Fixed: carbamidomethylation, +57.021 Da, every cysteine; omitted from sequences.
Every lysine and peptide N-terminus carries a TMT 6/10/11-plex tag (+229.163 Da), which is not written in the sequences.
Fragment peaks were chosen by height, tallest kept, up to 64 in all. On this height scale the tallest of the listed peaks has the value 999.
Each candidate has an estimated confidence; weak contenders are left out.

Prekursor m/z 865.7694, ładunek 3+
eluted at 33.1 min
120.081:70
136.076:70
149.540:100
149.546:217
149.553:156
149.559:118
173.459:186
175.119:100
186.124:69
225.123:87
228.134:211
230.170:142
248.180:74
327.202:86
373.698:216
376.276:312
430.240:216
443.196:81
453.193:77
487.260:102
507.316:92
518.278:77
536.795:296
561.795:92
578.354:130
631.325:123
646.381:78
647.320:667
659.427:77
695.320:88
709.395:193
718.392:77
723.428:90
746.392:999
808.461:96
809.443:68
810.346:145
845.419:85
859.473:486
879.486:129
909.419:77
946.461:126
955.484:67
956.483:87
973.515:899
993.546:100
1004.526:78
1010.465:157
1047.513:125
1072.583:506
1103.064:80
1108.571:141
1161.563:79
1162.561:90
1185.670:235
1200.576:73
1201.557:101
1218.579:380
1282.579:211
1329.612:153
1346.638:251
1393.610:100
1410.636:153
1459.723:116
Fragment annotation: {"y1+": 175.119, "y3+": 453.193, "y5+": 695.320, "y6+": 810.346, "y7+": 909.419, "y8+": 1010.465, "y11+": 1282.579, "y12+": 1410.636, "b3+": 518.278, "b4+": 647.320, "b5+": 746.392, "b6+": 859.473, "b7+": 973.515, "b8+": 1072.583, "b9+": 1185.670, "y5-CH4SO+": 631.325, "y7-CH4SO+": 845.419, "y8-CH4SO+": 946.461, "y9-CH4SO+": 1047.513, "y10-CH4SO+": 1161.563, "y11-CH4SO+": 1218.579, "y12-CH4SO+": 1346.638, "y12-NH3+": 1393.610, "y13-CH4SO+": 1459.723, "b7-NH3+": 956.483, "a5+": 718.392, "internal-LN": 228.134, "internal-VLN": 327.202, "cleaved tag": 230.170, "y10-CH4SO+ isotope": 1162.561}
Match: SSNEVLNVIQGNTTVDELM[Oxidation]MR (tentative); SSNEVLNVIQGNTTVDELMM[Oxidation]R (tentative)
Protein's organism: Homo sapiens

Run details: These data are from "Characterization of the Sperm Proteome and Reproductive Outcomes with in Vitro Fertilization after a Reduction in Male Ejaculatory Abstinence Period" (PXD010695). The analysed material came from Homo sapiens. The study asks why semen from a short ejaculatory abstinence gives better sperm quality and IVF outcomes. Normal men gave a semen sample after 3–7 days of abstinence and a second one after 1–3 hours, and sperm proteomes and protein lysine modifications were compared between the two abstinence periods. Experimental condition: material: sperm from semen; clinical group: normal. Digest: trypsin. Instrument: Orbitrap Fusion; fragmentation: HCD.